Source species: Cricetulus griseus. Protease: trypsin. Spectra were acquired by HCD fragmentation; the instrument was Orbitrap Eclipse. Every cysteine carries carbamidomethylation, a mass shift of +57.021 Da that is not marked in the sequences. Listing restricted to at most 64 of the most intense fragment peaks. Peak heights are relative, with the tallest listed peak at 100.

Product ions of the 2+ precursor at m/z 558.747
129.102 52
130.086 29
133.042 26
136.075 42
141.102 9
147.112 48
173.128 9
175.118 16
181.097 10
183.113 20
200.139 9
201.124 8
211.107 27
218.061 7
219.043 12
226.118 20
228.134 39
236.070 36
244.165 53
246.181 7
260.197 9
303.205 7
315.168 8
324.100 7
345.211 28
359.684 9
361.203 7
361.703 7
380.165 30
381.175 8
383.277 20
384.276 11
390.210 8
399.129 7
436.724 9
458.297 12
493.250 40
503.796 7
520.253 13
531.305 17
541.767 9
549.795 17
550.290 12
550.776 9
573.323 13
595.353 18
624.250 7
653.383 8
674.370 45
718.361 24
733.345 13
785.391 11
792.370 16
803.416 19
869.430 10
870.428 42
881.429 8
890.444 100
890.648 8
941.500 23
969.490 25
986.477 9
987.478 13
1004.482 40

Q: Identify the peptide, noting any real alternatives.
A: NQHIPQYCG, probability 95%

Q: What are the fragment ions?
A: 136.075 Imm-Y; 493.250 b4; 236.070 y2; 380.165 b3; 133.042 Imm-C(cam); 718.361 b6; 359.684 b6²⁺; 881.429 b7; 399.129 y3; 624.250 y5; 218.061 y2-H2O

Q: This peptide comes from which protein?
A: Cathepsin Z (ctsz, Q9EPP7), residues 84 to 92.